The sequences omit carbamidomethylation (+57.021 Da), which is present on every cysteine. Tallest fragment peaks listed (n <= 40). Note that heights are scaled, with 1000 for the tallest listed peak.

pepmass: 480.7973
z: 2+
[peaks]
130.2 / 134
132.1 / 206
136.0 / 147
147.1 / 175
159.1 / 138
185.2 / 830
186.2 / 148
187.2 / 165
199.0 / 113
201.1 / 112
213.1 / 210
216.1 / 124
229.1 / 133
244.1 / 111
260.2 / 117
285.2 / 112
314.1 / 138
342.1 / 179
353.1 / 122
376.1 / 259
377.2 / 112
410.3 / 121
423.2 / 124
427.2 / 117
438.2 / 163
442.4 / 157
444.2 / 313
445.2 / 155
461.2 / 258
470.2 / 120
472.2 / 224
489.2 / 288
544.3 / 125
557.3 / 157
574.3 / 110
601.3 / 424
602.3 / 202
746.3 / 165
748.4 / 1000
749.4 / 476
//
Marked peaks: y_1 147.1 | y_2 260.2 | y_4²⁺ 244.1 | y_5 544.3 | y_6 601.3 | y_7 748.4 | b_2 213.1 | y_4-NH3 470.2 | b_3-H2O 342.1 | a_2 185.2 | y_6+i 602.3 | y_7+i 749.4
Possible sequences:
* LVFGGNILK | secure
PTMs: none
Theoretical neutral mass: 959.5804 Da
Explained intensity: 47%
Bonds covered: 6 of 8
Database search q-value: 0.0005
Protein: DegT/DnrJ/EryC1/StrS aminotransferase (Tery_2261, Q112T5)
Protein positions: 379-387
Species: Trichodesmium erythraeum
Precursor neutral mass: 959.580 Da

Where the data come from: In terms of species, the sample is from Trichodesmium erythraeum IMS101. Cleavage enzyme: trypsin. The peptides were measured on Orbitrap Fusion. Expect fragment mass errors of up to 0.5 m/z.